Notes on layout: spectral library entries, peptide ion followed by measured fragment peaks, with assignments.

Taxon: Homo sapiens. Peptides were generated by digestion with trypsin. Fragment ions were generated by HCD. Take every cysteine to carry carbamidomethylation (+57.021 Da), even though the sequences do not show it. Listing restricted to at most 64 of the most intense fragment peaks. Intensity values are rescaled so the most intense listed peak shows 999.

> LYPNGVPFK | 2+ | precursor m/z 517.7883
115.087 21
119.050 14
120.081 20 imm F
129.102 84 y1-H2O
130.087 47 y1-NH3
136.076 870 imm Y
147.113 163 y1
167.082 13
184.108 38 int. PN-CO
212.103 122 int. PN
217.133 66 int. PF-CO
245.129 107 int. PF
249.160 885 a2
251.114 16
263.139 14
269.124 157 int. PNG
277.156 115 b2
294.181 106 y2
322.187 17
323.172 97
340.199 110
350.182 38
351.164 11
368.192 230 int. PNGV
370.708 67
371.201 199 y7-NH3²⁺
373.224 62 y3-H2O
379.714 999 y7²⁺
391.234 878 y3
437.251 17
448.218 13
461.244 34 y8²⁺
461.747 36 y8²⁺+i
465.245 40 int. PNGVP
490.301 16 y4
547.324 155 y5
584.326 15
595.287 13
612.313 34 int. PNGVPF
626.332 15 b6-H2O
644.346 50 b6
661.367 263 y6
721.637 11
740.402 12
741.398 20 b7
742.415 12
758.420 798 y7
765.300 11
1011.005 11
ID confidence: very high, 99%

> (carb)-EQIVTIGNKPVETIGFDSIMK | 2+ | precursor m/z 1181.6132
215.139 58 int. TI
240.134 64
278.152 271 y2
301.115 766 b2
312.049 61
327.203 62
386.203 102 a3
414.199 999 b3
478.267 221 y4
496.295 68
502.291 112
513.267 313 b4
593.072 57
593.298 109 y5
596.303 722 b5-H2O
599.319 62
600.295 64
614.318 297 b5
653.312 99
686.347 80
709.387 475 b6-H2O
723.424 91
752.049 66
773.379 230
784.413 68 b7
797.386 350 y7
800.408 62
818.433 67 y15²⁺
875.470 73
915.479 63
925.500 75 y17²⁺
925.983 99
966.526 66 y18-NH3²⁺
975.019 66 y18²⁺
1011.522 80 y9
1013.526 118
1039.584 77
1095.578 80 y20²⁺
1110.559 80
1134.518 390
1140.565 103 y10
1160.118 268
1160.617 550
1164.431 108
1172.638 87
1173.104 715 precursor-NH3²⁺
1174.651 113
1177.977 96
1305.628 105
1306.623 185
1336.681 953 y12
1337.663 435
1358.644 103
1375.622 214
1450.715 95
1464.748 95 y13
1521.700 93
1523.726 86
1575.702 145
1635.848 801 y15
1748.904 189 y16
1849.957 289 y17
1885.002 88 b17
1949.017 94 y18
ID confidence: very high, 99%